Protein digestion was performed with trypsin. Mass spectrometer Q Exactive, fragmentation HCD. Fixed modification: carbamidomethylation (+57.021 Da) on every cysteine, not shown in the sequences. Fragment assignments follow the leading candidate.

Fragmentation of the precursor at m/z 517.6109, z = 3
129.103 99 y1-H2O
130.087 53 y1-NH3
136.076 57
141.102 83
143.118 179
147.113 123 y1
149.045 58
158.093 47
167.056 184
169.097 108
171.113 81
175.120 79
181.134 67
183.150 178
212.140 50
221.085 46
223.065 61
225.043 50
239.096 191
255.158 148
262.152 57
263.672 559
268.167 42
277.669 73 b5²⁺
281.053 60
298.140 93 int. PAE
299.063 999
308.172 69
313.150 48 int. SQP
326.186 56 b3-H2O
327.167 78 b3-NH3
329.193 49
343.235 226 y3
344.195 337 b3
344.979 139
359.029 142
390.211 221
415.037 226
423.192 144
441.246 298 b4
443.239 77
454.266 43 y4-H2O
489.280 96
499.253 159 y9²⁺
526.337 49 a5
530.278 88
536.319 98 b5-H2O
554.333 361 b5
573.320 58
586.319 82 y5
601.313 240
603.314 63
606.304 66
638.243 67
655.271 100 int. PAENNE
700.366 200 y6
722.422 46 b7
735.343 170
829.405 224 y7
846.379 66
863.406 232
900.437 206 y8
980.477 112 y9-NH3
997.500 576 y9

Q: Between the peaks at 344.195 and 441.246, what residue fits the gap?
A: The separation is 97.051, consistent with proline (P) at residue mass 97.053.

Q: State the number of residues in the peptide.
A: Its length is 14 residues.

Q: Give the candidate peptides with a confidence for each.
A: KSQPIPAENNEPVK
Assignment confidence: 99%
Also possible: none in contention

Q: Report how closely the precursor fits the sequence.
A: m/z calculated: 517.6106. Resulting error: +0.5 ppm.

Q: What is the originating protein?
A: Protein disulfide isomerase-like 1-1 (PDIL1-1, Q9XI01, Arabidopsis thaliana), residues 364 to 377 (other genes whose proteins hold it: 5).